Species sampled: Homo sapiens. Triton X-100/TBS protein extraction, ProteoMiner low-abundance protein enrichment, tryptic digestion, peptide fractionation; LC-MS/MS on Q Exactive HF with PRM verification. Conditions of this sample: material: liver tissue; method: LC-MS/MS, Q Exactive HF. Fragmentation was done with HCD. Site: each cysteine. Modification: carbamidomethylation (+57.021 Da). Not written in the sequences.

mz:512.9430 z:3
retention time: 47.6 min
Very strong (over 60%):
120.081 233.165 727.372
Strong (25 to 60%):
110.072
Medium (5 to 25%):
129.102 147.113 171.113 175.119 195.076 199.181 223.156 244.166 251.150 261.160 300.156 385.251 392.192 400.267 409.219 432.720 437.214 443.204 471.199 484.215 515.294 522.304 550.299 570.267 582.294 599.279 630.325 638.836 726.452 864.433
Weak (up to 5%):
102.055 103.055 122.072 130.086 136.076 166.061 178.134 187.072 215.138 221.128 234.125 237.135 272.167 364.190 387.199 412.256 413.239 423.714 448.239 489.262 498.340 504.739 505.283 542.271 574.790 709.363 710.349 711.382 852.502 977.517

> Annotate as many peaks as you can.
120.081 immonium F | 727.372 y6 | 233.165 a2 | 110.072 immonium H | 515.294 y4 | 638.836 y11 2+ | 300.156 IGE internal | 582.294 y10 2+ | 432.720 y7 2+ | 261.160 b2 | 864.433 y7 | 437.214 GELH internal | 251.150 LH internal | 400.267 y3 | 129.102 y1-H2O | 244.166 y2 | 171.113 IG internal | 484.215 PDDR internal | 630.325 y5 | 147.113 y1 | 223.156 LH-CO internal | 710.349 y6-NH3 | 102.055 immonium E | 130.086 y1-NH3 | 364.190 y6 2+ | 423.714 y7-H2O 2+ | 413.239 IIGE internal | 187.072 GE internal | 709.363 y6-H2O | 489.262 y8 2+ | 977.517 y8

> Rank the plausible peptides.
FIIGELHPDDRPK
Probability: 0.99